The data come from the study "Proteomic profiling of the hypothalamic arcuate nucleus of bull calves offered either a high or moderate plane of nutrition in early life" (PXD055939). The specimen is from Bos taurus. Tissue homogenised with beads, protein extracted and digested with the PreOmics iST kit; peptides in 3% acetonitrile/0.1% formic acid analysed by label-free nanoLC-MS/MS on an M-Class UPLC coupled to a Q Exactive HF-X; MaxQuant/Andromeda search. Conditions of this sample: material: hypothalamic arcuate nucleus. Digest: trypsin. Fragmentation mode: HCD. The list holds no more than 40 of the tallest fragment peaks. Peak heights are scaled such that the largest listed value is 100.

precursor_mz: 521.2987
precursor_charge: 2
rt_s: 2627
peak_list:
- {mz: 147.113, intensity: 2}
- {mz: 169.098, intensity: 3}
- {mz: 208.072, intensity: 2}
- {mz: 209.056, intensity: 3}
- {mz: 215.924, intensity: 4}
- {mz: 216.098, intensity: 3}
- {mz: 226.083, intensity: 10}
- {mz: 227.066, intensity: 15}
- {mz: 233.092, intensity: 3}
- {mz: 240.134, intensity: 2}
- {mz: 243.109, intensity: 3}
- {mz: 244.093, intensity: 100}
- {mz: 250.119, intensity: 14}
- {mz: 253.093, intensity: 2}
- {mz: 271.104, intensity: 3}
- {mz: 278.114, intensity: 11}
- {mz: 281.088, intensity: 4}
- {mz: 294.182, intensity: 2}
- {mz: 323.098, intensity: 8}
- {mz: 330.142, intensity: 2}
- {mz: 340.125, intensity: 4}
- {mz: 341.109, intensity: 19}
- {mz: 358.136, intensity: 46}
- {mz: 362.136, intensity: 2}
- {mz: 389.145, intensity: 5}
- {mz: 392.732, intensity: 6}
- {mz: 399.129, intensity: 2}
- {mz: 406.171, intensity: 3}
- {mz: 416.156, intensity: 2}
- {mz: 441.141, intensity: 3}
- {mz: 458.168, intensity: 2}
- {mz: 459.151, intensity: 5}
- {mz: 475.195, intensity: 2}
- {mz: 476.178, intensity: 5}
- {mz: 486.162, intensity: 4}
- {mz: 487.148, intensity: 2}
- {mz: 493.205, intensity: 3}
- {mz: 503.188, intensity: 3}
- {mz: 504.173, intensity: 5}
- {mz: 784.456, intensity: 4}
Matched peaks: y1 +K = 147.113 | y8 = 784.456 | y8^2+ = 392.732 | b2-H2O = 169.098 | b3-H2O = 240.134
Sequence: VSAPEVGAAIK
ID confidence: 60%
Lower-ranked matches: -
Measured neutral mass: 1040.583 Da